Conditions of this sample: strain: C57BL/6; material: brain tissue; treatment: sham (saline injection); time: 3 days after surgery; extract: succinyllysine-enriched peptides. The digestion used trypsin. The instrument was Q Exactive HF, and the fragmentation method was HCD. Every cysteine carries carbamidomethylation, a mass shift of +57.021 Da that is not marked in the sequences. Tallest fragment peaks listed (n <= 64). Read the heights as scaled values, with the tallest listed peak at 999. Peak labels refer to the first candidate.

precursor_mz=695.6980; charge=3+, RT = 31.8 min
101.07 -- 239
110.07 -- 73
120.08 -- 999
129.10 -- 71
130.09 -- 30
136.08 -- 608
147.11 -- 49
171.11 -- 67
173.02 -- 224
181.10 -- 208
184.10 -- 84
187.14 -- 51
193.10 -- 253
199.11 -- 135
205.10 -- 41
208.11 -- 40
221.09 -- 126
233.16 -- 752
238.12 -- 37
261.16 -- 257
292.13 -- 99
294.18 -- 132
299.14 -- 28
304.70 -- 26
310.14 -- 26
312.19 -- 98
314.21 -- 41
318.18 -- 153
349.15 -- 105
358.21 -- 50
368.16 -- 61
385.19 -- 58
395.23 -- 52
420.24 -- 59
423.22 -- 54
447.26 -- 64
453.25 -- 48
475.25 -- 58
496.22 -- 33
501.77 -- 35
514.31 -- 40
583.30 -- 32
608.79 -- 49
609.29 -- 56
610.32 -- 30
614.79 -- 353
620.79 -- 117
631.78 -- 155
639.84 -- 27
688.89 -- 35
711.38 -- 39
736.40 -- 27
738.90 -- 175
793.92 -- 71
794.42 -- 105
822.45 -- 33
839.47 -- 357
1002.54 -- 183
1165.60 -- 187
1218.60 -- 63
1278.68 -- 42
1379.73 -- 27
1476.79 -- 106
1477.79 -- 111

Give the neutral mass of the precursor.
With 1.00728 as the proton mass, (m/z − 1.00728) × 3 = 2084.072 Da.

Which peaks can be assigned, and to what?
101.07 -> Imm-Q, 120.08 -> Imm-F, 129.10 -> y1-18, 130.09 -> y1-17, 136.08 -> Imm-Y, 147.11 -> y1, 171.11 -> int(PT-28), 181.10 -> int(PT-18), 193.10 -> int(GY-28), 199.11 -> int(PT), 205.10 -> int(FG), 221.09 -> int(GY), 233.16 -> a2, 261.16 -> b2, 292.13 -> int(YQ), 294.18 -> int(PTI-18), 312.19 -> int(PTI), 318.18 -> b3, 349.15 -> int(GYQ), 358.21 -> y3, 368.16 -> int(FGY), 420.24 -> y6(2+), 475.25 -> int(PTIY), 496.22 -> int(FGYQ), 501.77 -> y7(2+), 514.31 -> y4, 583.30 -> y8(2+), 639.84 -> y9(2+), 738.90 -> y11(2+), 793.92 -> y12-18(2+), 794.42 -> y12-17(2+), 822.45 -> y6-17, 839.47 -> y6, 1002.54 -> y7, 1165.60 -> y8, 1278.68 -> y9, 1379.73 -> y10, 1476.79 -> y11, 1477.79 -> y11 iso1

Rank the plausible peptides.
LFGYQPTIYYPK(succ)RPNK
Estimated probability: 90%

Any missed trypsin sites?
None.